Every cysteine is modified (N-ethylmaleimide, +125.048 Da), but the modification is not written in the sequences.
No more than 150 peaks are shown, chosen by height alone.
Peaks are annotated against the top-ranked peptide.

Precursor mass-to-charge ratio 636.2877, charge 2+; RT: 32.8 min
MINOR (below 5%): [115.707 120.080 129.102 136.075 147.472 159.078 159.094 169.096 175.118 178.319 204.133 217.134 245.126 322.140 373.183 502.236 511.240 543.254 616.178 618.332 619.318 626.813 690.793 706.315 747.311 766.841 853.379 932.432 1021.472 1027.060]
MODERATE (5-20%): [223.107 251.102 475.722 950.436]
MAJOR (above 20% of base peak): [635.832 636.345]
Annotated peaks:
ion	m/z
y2	204.133
y5	543.254
y6	706.315
y7	853.379
y8	950.436
y8 2+	475.722
y9	1021.472
y9 2+	511.240
b2	251.102
b3	322.140
y1-H2O	129.102
y8-H2O	932.432
y9-H2O 2+	502.236
a2	223.107
internal-AP	169.096
internal-PF-CO	217.134
internal-PF	245.126
internal-PFYSHD	747.311
imm. F	120.080
imm. Y	136.075
Plausible peptides:
- SYAPFYSHDGK | 0.99
Modifications: none; Formula: C59H78N14O18; Bond coverage: 6 of 10; Neutral mass: 1270.561 Da; Cleavage: one end was not made by the enzyme

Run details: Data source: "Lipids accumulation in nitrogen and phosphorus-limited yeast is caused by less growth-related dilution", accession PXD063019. The study covers Yarrowia lipolytica and Rhodotorula toruloides. Sample details: strain: IFO0880; material: cells; method: label-free data-dependent acquisition, Orbitrap Fusion Lumos. Enzymatic digestion was performed using trypsin. Peptide fragmentation: HCD.